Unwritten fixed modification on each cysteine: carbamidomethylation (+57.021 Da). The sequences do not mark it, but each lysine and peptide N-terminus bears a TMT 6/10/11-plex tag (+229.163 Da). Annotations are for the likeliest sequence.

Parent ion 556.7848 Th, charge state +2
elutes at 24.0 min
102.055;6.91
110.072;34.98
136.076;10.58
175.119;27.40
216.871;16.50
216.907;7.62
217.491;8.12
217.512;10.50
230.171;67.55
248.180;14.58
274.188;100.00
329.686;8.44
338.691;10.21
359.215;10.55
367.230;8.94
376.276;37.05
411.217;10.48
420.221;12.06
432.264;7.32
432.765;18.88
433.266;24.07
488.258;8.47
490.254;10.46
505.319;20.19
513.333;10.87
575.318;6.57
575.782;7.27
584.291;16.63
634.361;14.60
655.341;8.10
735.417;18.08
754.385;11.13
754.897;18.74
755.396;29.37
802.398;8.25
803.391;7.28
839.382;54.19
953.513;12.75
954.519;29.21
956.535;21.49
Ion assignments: [(175.119, "y1"), (274.188, "y2"), (490.254, "b2"), (839.382, "b5"), (102.055, "imm(E)"), (136.076, "imm(Y)"), (230.171, "tag ion")]
Putative IDs:
* MEYADVR [0.85]
* another sequence or form [0.15]
Share of listed intensity explained: 36%
Bonds covered: 3 of 6
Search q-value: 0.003
Taxon: Rattus norvegicus
Precursor neutral mass: 1111.555 Da
Order not shown by the fragments: M1-E2, Y3-D5

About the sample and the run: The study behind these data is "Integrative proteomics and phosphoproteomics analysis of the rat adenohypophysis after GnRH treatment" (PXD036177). The biological material was derived from Rattus norvegicus. Experimental condition: material: adenohypophysis; multiplexed conditions: negative control and GnRH (gonadorelin) treated. The enzyme used for digestion was trypsin. Mass spectrometer: Q Exactive HF. Fragmentation method: HCD.